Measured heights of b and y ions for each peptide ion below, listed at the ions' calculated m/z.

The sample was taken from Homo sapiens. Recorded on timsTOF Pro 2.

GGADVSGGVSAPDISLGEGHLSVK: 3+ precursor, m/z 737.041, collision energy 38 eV
301.1143 100 b4
333.2133 23 y3
385.2138 47 y7²⁺
400.1827 44 b5
446.2973 24 y4
470.2665 24 y9²⁺
487.2147 39 b6
513.7825 37 y10²⁺
544.2361 32 b7
570.3246 50 y11²⁺
583.3562 48 y5
601.2576 30 b8
627.8381 55 y12²⁺
640.3777 28 y6
676.3644 67 y13²⁺
700.3260 22 b9
711.8830 46 y14²⁺
755.3990 67 y15²⁺
769.4203 23 y7
787.3581 11 b10
804.9332 24 y16²⁺
826.4418 62 y8
833.4440 38 y17²⁺
858.3952 49 b11
861.9547 33 y18²⁺
905.4707 52 y19²⁺
939.5258 47 y9
955.0049 33 y20²⁺
982.4714 17 b22²⁺
1012.5184 33 y21²⁺
1026.5579 100 y10
1070.4749 32 b13
1139.6418 39 y11
1183.5590 17 b14
1254.6688 32 y12
1351.7216 37 y13
1422.7587 17 y14
1509.7908 17 y15

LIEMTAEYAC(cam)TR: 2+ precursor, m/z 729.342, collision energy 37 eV
227.1754 27 b2
356.2180 62 b3
436.1973 44 y3
487.2585 45 b4
507.2344 31 y4
588.3062 13 b5
670.2977 33 y5
788.3859 40 b7
799.3403 58 y6
870.3774 42 y7
971.4251 67 y8
1102.4656 100 y9
1231.5082 40 y10
1344.5923 44 y11

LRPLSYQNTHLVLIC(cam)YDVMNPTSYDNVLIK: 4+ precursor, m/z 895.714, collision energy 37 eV
373.2809 100 y3
575.3112 82 y10²⁺
632.3326 81 y11²⁺
697.8528 70 y12²⁺
768.4383 91 b13²⁺
824.9803 58 b14²⁺
864.4825 35 y7
904.9956 52 b15²⁺
951.5146 47 y8
1044.0408 60 b17²⁺
1073.5739 16 b9
1093.5750 62 b18²⁺
1149.6150 8 y10
1159.0952 78 b19²⁺
1216.1167 40 b20²⁺
1263.6580 31 y11
1264.6431 34 b21²⁺
1394.6985 38 y12

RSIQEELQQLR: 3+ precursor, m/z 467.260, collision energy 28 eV
288.2030 33 y2
357.2245 22 b3
416.2616 52 y3
485.2831 49 b4
544.3202 46 y4
614.3256 88 b5
622.3357 24 y10²⁺
657.4042 77 y5
743.3682 100 b6
786.4468 46 y6
856.4523 36 b7
915.4894 30 y7
984.5109 30 b8

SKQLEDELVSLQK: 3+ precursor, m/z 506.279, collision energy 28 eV
275.1714 100 y2
475.2875 58 y4
574.3559 93 y5
586.3195 27 b5
701.3464 44 b6
816.4825 50 y7
830.3890 45 b7
943.4731 48 b8

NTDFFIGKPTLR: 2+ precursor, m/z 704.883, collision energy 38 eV
331.1248 99 b3
389.2507 100 y3
486.3035 62 y4
614.3984 64 y5
625.2617 72 b5
671.4199 61 y6
784.5040 86 y7
931.5724 39 y8
1078.6407 39 y9

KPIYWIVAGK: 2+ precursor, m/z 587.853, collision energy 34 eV
226.1550 31 b2
275.1714 66 y3
339.2391 55 b3
374.2398 53 y4
487.3239 70 y5
502.3024 53 b4
673.4032 32 y6
688.3817 49 b5
801.4658 74 b6
836.4665 100 y7
900.5342 46 b7
949.5505 35 y8
971.5713 49 b8
1028.5928 53 b9
1046.6033 57 y9

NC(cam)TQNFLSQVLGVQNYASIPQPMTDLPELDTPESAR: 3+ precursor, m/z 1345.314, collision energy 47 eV
333.1881 59 y3
504.1871 56 b4
559.2834 26 y5
618.2300 24 b5
660.3311 66 y6
765.2985 43 b6
775.3581 36 y7
836.3984 86 y15²⁺
878.3825 77 b7
948.9540 64 y17²⁺
1005.4960 48 y18²⁺
1049.0121 100 y19²⁺
1093.4731 39 b9
1114.5375 44 y10
1192.5415 7 b10
1287.1130 43 y23²⁺
1305.6256 24 b11
1342.6486 85 y12
1443.6962 39 y13
1461.7155 71 b13